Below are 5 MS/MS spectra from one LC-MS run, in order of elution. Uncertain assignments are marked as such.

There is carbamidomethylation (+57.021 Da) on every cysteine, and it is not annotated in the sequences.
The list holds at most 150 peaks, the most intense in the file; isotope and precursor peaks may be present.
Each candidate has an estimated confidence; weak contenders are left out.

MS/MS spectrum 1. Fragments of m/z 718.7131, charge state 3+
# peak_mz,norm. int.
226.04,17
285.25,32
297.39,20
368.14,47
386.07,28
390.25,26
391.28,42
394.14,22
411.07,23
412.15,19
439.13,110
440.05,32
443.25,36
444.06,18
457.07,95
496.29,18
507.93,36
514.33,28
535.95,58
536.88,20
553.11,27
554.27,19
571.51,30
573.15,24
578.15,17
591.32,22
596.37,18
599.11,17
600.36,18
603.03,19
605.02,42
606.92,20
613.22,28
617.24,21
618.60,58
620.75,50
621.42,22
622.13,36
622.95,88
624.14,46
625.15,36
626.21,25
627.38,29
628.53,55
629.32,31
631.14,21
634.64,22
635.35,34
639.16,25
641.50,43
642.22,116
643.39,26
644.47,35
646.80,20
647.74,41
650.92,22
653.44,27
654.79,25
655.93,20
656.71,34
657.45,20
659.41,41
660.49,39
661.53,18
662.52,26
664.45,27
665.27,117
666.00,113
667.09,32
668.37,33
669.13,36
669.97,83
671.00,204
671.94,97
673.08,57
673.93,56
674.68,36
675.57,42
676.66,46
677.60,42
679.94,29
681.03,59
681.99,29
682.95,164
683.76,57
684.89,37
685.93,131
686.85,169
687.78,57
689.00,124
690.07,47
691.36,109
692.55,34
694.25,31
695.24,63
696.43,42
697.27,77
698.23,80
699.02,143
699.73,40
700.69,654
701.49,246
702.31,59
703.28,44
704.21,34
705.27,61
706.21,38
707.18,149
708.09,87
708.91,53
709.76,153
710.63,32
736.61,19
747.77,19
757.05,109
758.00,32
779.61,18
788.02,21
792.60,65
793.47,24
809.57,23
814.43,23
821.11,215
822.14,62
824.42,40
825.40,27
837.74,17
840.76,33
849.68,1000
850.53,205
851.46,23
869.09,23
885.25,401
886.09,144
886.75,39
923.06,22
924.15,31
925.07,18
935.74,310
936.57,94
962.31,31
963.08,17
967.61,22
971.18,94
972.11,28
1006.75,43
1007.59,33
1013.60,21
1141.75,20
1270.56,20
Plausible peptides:
#1 AAAATAGGAATGAAAGKPQGAAATAAK - 99%
Mods: none
Backbone bonds with an ion: 9 of 26
Protein: Uncharacterized protein (CHLRE_16g682750v5, A0A2K3CUY3)
Location: 234-260
Measured neutral mass: 2153.117 Da
Order not shown by the fragments: G8-A9, A10-T11, G12-K17, P18-A23, T24-K27
Ion assignments:
y4	390.25
y10	885.25
y16²⁺	671.00
y18²⁺	757.05
y20²⁺	821.11
y21²⁺	849.68
y23²⁺	935.74
y24²⁺	971.18
b5	386.07
b6	457.07
b6-H2O	439.13
b9 or y15²⁺	642.22
b6-H2O iso1	440.05
y10 iso1	886.09

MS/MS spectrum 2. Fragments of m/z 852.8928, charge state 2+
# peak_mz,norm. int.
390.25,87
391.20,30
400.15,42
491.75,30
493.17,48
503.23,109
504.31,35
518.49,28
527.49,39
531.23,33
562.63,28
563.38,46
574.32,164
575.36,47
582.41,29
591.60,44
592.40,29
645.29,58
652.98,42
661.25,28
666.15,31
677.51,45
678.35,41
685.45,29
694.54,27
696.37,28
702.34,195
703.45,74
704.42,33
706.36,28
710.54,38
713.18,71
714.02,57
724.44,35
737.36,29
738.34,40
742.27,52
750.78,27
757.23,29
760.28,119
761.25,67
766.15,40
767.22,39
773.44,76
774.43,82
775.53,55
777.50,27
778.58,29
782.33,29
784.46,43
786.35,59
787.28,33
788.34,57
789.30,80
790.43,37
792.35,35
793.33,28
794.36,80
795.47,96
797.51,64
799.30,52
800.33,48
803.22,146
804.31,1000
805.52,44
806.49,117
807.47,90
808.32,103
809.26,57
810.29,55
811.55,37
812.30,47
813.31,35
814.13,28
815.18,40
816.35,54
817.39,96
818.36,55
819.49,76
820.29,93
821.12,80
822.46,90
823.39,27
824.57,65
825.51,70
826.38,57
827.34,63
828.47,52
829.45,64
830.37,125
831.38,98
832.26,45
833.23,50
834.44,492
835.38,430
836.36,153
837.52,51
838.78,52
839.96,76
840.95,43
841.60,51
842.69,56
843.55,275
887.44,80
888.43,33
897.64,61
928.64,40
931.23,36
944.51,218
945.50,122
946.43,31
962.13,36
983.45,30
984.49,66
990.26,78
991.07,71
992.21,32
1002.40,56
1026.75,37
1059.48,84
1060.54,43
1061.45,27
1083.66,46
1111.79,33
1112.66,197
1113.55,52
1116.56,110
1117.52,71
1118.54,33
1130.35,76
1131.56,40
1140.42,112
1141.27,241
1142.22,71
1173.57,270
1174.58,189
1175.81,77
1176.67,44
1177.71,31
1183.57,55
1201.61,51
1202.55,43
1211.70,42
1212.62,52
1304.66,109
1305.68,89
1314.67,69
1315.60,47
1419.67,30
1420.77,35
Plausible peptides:
#1 VGGADMGGDGGGAGAALTNR with an M+1 precursor - 99%
Mods: none
Backbone bonds with an ion: 13 of 19
Protein: Uncharacterized protein (CHLRE_13g573450v5, A0A2K3CZU5)
Location: 591-610
Measured neutral mass: 1703.771 Da (M+1 peak)
Order not shown by the fragments: V1-G2, G3-A4, G14-A15, A16-L17, T18-R20
Ion assignments:
y3	390.25
y5	574.32
y7	702.34
y8	773.44
y9	830.37
y10	887.44
y11	944.51
y12	1059.48
y13	1116.56
y14	1173.57
y15	1304.66
y16	1419.67
y18²⁺	774.43
b5	400.15
b6	531.23
b9	760.28
b10	817.39
b13	1002.40
b17	1314.67
b9-H2O	742.27
b10-H2O	799.30
b16-H2O	1183.57
a10	789.30
y4 or a6	503.23
parent-H2O²⁺	843.55
y3 iso1	391.20
y5 iso1	575.36
y7 iso1	703.45
b9 iso1	761.25
b10 iso1	818.36
y10 iso1	888.43
y11 iso1	945.50
y12 iso1	1060.54
y13 iso1	1117.52
y14 iso1	1174.58
y15 iso1	1305.68
b17 iso1	1315.60

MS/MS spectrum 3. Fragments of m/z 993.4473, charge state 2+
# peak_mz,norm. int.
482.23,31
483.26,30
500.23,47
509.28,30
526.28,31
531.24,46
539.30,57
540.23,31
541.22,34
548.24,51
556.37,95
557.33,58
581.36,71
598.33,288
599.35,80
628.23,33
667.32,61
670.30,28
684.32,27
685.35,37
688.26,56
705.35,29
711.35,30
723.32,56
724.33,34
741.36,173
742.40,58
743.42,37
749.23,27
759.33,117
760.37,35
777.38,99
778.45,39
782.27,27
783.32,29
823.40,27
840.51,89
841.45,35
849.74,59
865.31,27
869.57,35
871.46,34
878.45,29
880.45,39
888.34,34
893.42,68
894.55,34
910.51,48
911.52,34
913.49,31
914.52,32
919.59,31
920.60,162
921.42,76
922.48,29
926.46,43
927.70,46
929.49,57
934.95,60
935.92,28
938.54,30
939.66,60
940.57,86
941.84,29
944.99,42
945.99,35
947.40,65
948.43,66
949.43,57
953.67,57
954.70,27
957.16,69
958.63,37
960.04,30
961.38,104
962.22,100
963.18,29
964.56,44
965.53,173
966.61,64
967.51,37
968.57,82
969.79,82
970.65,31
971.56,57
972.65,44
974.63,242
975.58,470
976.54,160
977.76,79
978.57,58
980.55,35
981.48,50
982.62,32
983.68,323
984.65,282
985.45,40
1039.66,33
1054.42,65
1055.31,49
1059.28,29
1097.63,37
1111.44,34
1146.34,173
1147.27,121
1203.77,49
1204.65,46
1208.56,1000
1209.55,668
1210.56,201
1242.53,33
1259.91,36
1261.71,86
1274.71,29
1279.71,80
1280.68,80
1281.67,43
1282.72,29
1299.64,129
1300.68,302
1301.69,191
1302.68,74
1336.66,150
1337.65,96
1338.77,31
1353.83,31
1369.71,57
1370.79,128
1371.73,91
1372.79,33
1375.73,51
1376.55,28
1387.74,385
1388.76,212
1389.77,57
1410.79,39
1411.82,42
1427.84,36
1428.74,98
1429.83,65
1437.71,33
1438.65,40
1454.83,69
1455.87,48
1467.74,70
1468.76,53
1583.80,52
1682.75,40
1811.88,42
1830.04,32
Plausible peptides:
#1 SLSTEMGAPGAGGSAYGGMGAR with an M+1 precursor - 99%
Mods: none
Backbone bonds with an ion: 12 of 21
Protein: Uncharacterized protein (CHLRE_12g505650v5, A0A2K3D2Y6)
Location: 387-408
Measured neutral mass: 1984.880 Da (M+1 peak)
Order not shown by the fragments: S1-E5, A11-G12, G17-M19, G20-R22
Ion assignments:
y6	548.24
y7	711.35
y8	782.27
y9	869.57
y10	926.46
y12	1054.42
y13	1111.44
y13²⁺	556.37
y14	1208.56
y15	1279.71
y16	1336.66
y17	1467.74
b8	777.38
b15	1274.71
b16	1437.71
b19	1682.75
y6-NH3	531.24
y11-H2O	965.53
y15-H2O	1261.71
y19-H2O²⁺	840.51
y21-H2O²⁺	940.57
b5-H2O	500.23
b7-H2O	688.26
b8-H2O	759.33
b10-H2O	913.49
b8-H2O iso1	760.37
b8 iso1	778.45
y11-H2O iso1	966.61
y12 iso1	1055.31
y14 iso1	1209.55
y15 iso1	1280.68
y16 iso1	1337.65
y17 iso1	1468.76

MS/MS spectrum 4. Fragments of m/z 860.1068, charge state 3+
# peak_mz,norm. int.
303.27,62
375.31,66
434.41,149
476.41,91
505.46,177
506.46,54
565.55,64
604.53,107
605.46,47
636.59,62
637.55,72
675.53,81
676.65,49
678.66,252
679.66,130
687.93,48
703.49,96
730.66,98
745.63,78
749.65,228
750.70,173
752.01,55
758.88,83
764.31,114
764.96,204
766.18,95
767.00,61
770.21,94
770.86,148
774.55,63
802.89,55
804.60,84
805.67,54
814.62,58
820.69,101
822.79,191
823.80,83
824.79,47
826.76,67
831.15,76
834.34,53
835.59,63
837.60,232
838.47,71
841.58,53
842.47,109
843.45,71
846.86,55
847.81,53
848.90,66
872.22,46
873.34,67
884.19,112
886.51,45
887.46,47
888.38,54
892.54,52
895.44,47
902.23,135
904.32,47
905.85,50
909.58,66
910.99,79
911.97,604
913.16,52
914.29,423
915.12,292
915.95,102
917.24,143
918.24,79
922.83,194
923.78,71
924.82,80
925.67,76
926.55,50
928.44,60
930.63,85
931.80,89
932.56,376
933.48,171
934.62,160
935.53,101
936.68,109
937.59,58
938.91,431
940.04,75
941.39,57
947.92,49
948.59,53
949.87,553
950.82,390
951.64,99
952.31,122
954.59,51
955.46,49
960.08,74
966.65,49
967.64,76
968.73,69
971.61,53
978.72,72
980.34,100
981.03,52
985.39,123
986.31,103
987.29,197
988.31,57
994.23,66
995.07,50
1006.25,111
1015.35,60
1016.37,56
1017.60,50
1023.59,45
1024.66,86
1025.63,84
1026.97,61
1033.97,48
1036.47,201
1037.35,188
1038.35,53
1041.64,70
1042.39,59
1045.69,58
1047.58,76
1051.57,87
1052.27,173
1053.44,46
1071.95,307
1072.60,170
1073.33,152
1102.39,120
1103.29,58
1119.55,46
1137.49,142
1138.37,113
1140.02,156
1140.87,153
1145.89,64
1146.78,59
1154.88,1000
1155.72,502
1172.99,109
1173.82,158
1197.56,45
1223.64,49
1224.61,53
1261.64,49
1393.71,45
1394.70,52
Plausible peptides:
#1 GLVPEAYPVLDYAAALCANLTNNK with an M+1 precursor - 70%
Measured neutral mass: 2577.299 Da (M+1 peak)
Ion assignments:
y3	375.31
y4	476.41
y7	774.55
y9	1047.58
y14²⁺	770.21
y17²⁺	924.82
y18²⁺	1006.25
y21²⁺	1154.88
b14²⁺	730.66
b16²⁺	822.79
b20²⁺	1051.57
b21²⁺	1102.39
y6 or y13-H2O²⁺	703.49

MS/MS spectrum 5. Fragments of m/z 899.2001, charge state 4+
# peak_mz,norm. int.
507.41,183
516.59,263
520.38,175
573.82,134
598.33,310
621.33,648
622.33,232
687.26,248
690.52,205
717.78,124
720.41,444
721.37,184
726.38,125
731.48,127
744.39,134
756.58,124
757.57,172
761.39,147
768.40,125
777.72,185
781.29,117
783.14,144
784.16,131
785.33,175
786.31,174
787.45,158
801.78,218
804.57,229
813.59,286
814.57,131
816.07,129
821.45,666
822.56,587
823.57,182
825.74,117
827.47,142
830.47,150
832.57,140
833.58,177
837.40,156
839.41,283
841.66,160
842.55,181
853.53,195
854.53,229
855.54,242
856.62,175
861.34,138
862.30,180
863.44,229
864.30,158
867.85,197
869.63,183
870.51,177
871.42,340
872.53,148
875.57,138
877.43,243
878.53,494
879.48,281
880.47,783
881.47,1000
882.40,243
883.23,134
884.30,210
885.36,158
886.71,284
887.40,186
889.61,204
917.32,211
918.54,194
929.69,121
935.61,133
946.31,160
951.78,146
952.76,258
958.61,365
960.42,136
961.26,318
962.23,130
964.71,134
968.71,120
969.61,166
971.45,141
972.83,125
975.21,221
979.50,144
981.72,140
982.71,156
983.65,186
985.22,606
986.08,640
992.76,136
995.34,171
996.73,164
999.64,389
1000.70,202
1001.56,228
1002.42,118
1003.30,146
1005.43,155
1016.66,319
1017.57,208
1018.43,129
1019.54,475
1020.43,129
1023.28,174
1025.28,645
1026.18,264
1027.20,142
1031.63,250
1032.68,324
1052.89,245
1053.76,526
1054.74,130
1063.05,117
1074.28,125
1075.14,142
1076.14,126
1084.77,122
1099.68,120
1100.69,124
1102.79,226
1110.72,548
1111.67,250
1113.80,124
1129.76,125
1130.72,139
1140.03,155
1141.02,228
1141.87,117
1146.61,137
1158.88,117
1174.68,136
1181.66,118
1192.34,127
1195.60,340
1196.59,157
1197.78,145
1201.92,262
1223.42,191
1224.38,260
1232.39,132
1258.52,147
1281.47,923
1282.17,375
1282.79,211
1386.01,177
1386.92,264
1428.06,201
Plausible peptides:
#1 GYDQLLNLVIDEAVEYLRDPEDPLTVTDETR with an M+2 precursor - 98%
Mods: none
Backbone bonds with an ion: 12 of 30
Protein: Sm domain-containing protein (CHLRE_03g164101v5, A8IFM6)
Location: 36-66
Measured neutral mass: 3592.771 Da (M+2 peak)
Order not shown by the fragments: G1-L6, N7-V9, E12-V14, E15-L17, R18-E21, P23-L24, D28-R31
Ion assignments:
y4	520.38
y5	621.33
y6	720.41
y7	821.45
y9	1031.63
y10	1146.61
y17²⁺	1025.28
y20²⁺	1174.68
y21²⁺	1232.39
b6	690.52
b9	1016.66
b10	1129.76
b17²⁺	975.21
b22²⁺	1281.47
y5 iso1	622.33
y6 iso1	721.37
b9 iso1	1017.57

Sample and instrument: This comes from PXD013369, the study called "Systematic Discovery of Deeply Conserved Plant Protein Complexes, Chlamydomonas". Sample origin: Chlamydomonas reinhardtii. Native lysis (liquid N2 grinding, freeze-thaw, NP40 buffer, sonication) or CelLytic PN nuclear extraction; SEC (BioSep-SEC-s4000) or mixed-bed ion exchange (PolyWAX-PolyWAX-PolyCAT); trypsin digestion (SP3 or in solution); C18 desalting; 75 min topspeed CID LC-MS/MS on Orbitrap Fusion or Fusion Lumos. The sample: run type: fraction series; material: whole cells; fraction: 50. The digesting enzyme was trypsin. Fragmentation = CID. Fragments were measured at unit resolution, so match them within 0.5 m/z.